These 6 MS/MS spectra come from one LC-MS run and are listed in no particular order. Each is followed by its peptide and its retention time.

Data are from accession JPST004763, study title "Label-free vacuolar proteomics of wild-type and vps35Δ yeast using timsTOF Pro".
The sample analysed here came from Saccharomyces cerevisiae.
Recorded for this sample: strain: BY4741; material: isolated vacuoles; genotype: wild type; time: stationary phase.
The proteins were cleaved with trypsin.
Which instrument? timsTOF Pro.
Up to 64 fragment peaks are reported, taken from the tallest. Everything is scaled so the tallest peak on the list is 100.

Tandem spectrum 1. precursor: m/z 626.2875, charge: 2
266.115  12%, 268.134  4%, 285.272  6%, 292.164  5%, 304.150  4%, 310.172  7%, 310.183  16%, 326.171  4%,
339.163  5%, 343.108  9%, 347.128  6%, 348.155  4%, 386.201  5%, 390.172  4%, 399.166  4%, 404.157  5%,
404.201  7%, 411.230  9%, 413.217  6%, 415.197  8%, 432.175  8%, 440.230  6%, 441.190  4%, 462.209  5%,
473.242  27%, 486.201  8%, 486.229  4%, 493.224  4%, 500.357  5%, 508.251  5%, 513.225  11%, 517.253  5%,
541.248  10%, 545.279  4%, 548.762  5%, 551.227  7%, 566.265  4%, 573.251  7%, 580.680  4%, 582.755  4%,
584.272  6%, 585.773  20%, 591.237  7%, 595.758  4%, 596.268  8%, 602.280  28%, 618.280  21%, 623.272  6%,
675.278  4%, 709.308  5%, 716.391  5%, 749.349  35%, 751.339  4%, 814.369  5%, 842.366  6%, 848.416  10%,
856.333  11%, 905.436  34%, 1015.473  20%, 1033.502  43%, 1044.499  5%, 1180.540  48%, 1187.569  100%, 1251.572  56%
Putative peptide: AM[+15.9949]QGVFEYYK 0.99
Interpreted peaks:
266.115  12% ?, 268.134  4% ?, 285.272  6% ?, 292.164  5% y2-18, 304.150  4% ?, 310.172  7% y2, 310.183  16% ?, 326.171  4% ?,
339.163  5% ?, 343.108  9% ?, 347.128  6% ?, 348.155  4% ?, 386.201  5% ?, 390.172  4% ?, 399.166  4% ?, 404.157  5% b4,
404.201  7% ?, 411.230  9% ?, 413.217  6% ?, 415.197  8% ?, 432.175  8% ?, 440.230  6% ?, 441.190  4% ?, 462.209  5% ?,
473.242  27% y3, 486.201  8% b5-17, 486.229  4% ?, 493.224  4% ?, 500.357  5% ?, 508.251  5% y8-18(2+), 513.225  11% ?, 517.253  5% y8(2+),
541.248  10% ?, 545.279  4% ?, 548.762  5% ?, 551.227  7% ?, 566.265  4% ?, 573.251  7% ?, 580.680  4% ?, 582.755  4% ?,
584.272  6% y4-18, 585.773  20% ?, 591.237  7% ?, 595.758  4% ?, 596.268  8% ?, 602.280  28% y4, 618.280  21% ?, 623.272  6% ?,
675.278  4% ?, 709.308  5% ?, 716.391  5% ?, 749.349  35% y5, 751.339  4% ?, 814.369  5% ?, 842.366  6% ?, 848.416  10% y6,
856.333  11% ?, 905.436  34% y7, 1015.473  20% y8-18, 1033.502  43% y8, 1044.499  5% ?, 1180.540  48% y9, 1187.569  100% ?, 1251.572  56% prec
Recorded at 14.3 min

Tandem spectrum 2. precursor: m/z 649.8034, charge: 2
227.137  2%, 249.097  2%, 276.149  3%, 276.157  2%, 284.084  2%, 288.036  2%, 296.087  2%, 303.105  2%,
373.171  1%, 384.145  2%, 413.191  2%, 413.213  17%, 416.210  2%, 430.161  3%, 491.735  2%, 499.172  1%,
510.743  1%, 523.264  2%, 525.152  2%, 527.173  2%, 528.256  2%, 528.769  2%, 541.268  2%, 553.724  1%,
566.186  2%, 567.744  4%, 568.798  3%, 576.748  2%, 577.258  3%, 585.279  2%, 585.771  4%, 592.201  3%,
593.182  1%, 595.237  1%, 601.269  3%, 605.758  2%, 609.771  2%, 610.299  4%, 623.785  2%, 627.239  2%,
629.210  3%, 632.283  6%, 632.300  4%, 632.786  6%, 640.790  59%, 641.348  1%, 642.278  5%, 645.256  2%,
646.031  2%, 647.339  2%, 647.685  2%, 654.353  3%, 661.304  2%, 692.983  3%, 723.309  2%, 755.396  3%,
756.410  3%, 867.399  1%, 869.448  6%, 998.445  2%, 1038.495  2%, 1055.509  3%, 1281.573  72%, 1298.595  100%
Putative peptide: QDGENTLQHEK 0.99
Interpreted peaks:
227.137  2% ?, 249.097  2% ?, 276.149  3% ?, 276.157  2% y2, 284.084  2% b3-17, 288.036  2% ?, 296.087  2% ?, 303.105  2% ?,
373.171  1% ?, 384.145  2% ?, 413.191  2% ?, 413.213  17% y3, 416.210  2% ?, 430.161  3% b4, 491.735  2% ?, 499.172  1% ?,
510.743  1% ?, 523.264  2% y4-18, 525.152  2% ?, 527.173  2% b5-17, 528.256  2% y9(2+), 528.769  2% ?, 541.268  2% y4, 553.724  1% ?,
566.186  2% ?, 567.744  4% b10-18(2+), 568.798  3% ?, 576.748  2% b10(2+), 577.258  3% y10-17(2+), 585.279  2% ?, 585.771  4% y10(2+), 592.201  3% ?,
593.182  1% ?, 595.237  1% ?, 601.269  3% ?, 605.758  2% ?, 609.771  2% ?, 610.299  4% ?, 623.785  2% ?, 627.239  2% b6-18,
629.210  3% ?, 632.283  6% ?, 632.300  4% ?, 632.786  6% ?, 640.790  59% prec-18(2+), 641.348  1% ?, 642.278  5% ?, 645.256  2% b6,
646.031  2% ?, 647.339  2% ?, 647.685  2% ?, 654.353  3% y5, 661.304  2% ?, 692.983  3% ?, 723.309  2% ?, 755.396  3% y6,
756.410  3% ?, 867.399  1% ?, 869.448  6% y7, 998.445  2% ?, 1038.495  2% y9-17, 1055.509  3% y9, 1281.573  72% ?, 1298.595  100% prec
Recorded at 6.2 min

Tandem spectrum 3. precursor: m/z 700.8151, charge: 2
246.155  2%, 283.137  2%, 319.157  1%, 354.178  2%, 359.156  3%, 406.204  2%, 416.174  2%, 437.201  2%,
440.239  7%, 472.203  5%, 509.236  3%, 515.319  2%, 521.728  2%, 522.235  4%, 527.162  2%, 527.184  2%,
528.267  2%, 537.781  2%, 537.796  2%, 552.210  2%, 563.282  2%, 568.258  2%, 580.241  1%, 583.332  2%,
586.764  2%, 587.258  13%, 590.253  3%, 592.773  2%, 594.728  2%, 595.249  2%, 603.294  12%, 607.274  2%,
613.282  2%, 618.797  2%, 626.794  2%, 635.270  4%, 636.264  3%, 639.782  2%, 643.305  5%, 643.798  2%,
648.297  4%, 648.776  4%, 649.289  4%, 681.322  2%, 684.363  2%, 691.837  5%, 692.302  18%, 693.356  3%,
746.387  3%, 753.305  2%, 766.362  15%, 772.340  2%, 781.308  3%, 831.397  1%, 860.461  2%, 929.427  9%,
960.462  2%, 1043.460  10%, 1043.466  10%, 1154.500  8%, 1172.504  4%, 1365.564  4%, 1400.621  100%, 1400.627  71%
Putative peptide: DLENYYYHQR 0.99
Interpreted peaks:
246.155  2% ?, 283.137  2% ?, 319.157  1% ?, 354.178  2% ?, 359.156  3% ?, 406.204  2% ?, 416.174  2% ?, 437.201  2% ?,
440.239  7% y3, 472.203  5% b4, 509.236  3% ?, 515.319  2% ?, 521.728  2% ?, 522.235  4% y7(2+), 527.162  2% ?, 527.184  2% ?,
528.267  2% ?, 537.781  2% ?, 537.796  2% ?, 552.210  2% ?, 563.282  2% ?, 568.258  2% ?, 580.241  1% ?, 583.332  2% ?,
586.764  2% y8(2+), 587.258  13% ?, 590.253  3% ?, 592.773  2% ?, 594.728  2% ?, 595.249  2% ?, 603.294  12% y4, 607.274  2% a5,
613.282  2% ?, 618.797  2% ?, 626.794  2% ?, 635.270  4% b5, 636.264  3% ?, 639.782  2% ?, 643.305  5% y9(2+), 643.798  2% ?,
648.297  4% ?, 648.776  4% ?, 649.289  4% ?, 681.322  2% ?, 684.363  2% ?, 691.837  5% ?, 692.302  18% prec-17(2+), 693.356  3% ?,
746.387  3% ?, 753.305  2% ?, 766.362  15% y5, 772.340  2% ?, 781.308  3% b6-17, 831.397  1% ?, 860.461  2% ?, 929.427  9% y6,
960.462  2% ?, 1043.460  10% ?, 1043.466  10% y7, 1154.500  8% y8-18, 1172.504  4% y8, 1365.564  4% ?, 1400.621  100% prec, 1400.627  71% ?
Recorded at 12.0 min

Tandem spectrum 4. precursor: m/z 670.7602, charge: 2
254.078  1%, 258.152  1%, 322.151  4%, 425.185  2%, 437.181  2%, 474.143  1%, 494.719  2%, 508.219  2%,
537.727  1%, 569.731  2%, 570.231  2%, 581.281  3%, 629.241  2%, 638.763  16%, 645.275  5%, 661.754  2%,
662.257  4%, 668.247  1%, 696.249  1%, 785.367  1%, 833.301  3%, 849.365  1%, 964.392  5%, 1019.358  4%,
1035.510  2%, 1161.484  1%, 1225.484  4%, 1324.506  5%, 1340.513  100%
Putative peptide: DSSSDGFHADM[+15.9949]R 0.99
Interpreted peaks:
254.078  1% ?, 258.152  1% ?, 322.151  4% y2, 425.185  2% y7(2+), 437.181  2% y3, 474.143  1% b5-18, 494.719  2% ?, 508.219  2% y4,
537.727  1% ?, 569.731  2% y10(2+), 570.231  2% y10(2+)+i, 581.281  3% y5-64, 629.241  2% ?, 638.763  16% prec-64(2+), 645.275  5% y5, 661.754  2% prec-18(2+),
662.257  4% prec-17(2+), 668.247  1% a7, 696.249  1% b7, 785.367  1% y7-64, 833.301  3% b8, 849.365  1% y7, 964.392  5% y8, 1019.358  4% b10,
1035.510  2% ?, 1161.484  1% y11-64, 1225.484  4% y11, 1324.506  5% ?, 1340.513  100% prec
Recorded at 7.3 min

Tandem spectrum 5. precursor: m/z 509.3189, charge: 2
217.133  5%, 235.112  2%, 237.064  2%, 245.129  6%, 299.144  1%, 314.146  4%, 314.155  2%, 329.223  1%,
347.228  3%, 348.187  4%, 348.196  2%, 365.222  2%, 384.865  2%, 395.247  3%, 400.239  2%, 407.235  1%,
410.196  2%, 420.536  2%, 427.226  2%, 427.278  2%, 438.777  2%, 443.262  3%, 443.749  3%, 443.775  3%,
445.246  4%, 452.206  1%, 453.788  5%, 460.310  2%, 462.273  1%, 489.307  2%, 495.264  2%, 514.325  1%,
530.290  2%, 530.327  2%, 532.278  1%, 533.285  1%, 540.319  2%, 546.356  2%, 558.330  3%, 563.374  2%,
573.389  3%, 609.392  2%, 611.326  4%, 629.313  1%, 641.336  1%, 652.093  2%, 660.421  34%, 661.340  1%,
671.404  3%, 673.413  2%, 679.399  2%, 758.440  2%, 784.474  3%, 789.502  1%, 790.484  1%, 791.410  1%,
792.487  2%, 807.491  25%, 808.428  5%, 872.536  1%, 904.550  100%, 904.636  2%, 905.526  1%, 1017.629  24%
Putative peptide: IPFSLLLSK 0.99
Interpreted peaks:
217.133  5% int PF-28, 235.112  2% ?, 237.064  2% ?, 245.129  6% int PF, 299.144  1% ?, 314.146  4% ?, 314.155  2% ?, 329.223  1% y3-18,
347.228  3% y3, 348.187  4% int FSL, 348.196  2% ?, 365.222  2% ?, 384.865  2% ?, 395.247  3% y7-18(2+), 400.239  2% ?, 407.235  1% ?,
410.196  2% ?, 420.536  2% ?, 427.226  2% b4-18, 427.278  2% ?, 438.777  2% ?, 443.262  3% ?, 443.749  3% ?, 443.775  3% y8-18(2+),
445.246  4% b4, 452.206  1% ?, 453.788  5% ?, 460.310  2% y4, 462.273  1% ?, 489.307  2% ?, 495.264  2% ?, 514.325  1% ?,
530.290  2% ?, 530.327  2% a5, 532.278  1% ?, 533.285  1% ?, 540.319  2% b5-18, 546.356  2% ?, 558.330  3% b5, 563.374  2% ?,
573.389  3% y5, 609.392  2% ?, 611.326  4% ?, 629.313  1% ?, 641.336  1% ?, 652.093  2% ?, 660.421  34% y6, 661.340  1% ?,
671.404  3% b6, 673.413  2% ?, 679.399  2% ?, 758.440  2% ?, 784.474  3% ?, 789.502  1% y7-18, 790.484  1% y7-17, 791.410  1% ?,
792.487  2% ?, 807.491  25% y7, 808.428  5% ?, 872.536  1% ?, 904.550  100% y8, 904.636  2% ?, 905.526  1% ?, 1017.629  24% prec
Recorded at 22.5 min

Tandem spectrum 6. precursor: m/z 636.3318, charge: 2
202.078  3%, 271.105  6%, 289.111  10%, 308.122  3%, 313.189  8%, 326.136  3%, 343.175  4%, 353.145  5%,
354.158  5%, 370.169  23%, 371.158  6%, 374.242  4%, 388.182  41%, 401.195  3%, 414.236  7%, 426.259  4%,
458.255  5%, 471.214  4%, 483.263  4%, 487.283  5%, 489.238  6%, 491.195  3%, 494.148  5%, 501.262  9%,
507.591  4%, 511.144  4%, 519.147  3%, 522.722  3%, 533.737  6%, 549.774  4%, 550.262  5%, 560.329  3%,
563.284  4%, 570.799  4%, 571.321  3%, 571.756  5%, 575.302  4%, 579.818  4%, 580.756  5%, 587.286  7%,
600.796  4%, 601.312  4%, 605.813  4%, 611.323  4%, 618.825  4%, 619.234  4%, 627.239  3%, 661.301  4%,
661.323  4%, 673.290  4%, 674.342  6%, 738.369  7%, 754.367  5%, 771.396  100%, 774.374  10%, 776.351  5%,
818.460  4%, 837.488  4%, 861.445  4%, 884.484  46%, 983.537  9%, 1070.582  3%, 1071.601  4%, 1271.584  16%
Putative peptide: NSSVIPDANGGLK 0.99
Interpreted peaks:
202.078  3% b2, 271.105  6% b3-18, 289.111  10% b3, 308.122  3% ?, 313.189  8% ?, 326.136  3% ?, 343.175  4% ?, 353.145  5% ?,
354.158  5% ?, 370.169  23% b4-18, 371.158  6% b4-17, 374.242  4% y4, 388.182  41% b4, 401.195  3% ?, 414.236  7% ?, 426.259  4% ?,
458.255  5% ?, 471.214  4% ?, 483.263  4% b5-18, 487.283  5% ?, 489.238  6% ?, 491.195  3% ?, 494.148  5% ?, 501.262  9% b5,
507.591  4% ?, 511.144  4% ?, 519.147  3% ?, 522.722  3% ?, 533.737  6% ?, 549.774  4% ?, 550.262  5% ?, 560.329  3% ?,
563.284  4% ?, 570.799  4% y12-17(2+), 571.321  3% ?, 571.756  5% ?, 575.302  4% ?, 579.818  4% ?, 580.756  5% ?, 587.286  7% ?,
600.796  4% ?, 601.312  4% ?, 605.813  4% ?, 611.323  4% ?, 618.825  4% ?, 619.234  4% ?, 627.239  3% ?, 661.301  4% ?,
661.323  4% ?, 673.290  4% ?, 674.342  6% y7, 738.369  7% ?, 754.367  5% y8-17, 771.396  100% y8, 774.374  10% ?, 776.351  5% ?,
818.460  4% ?, 837.488  4% ?, 861.445  4% ?, 884.484  46% y9, 983.537  9% y10, 1070.582  3% y11, 1071.601  4% ?, 1271.584  16% ?
Recorded at 13.0 min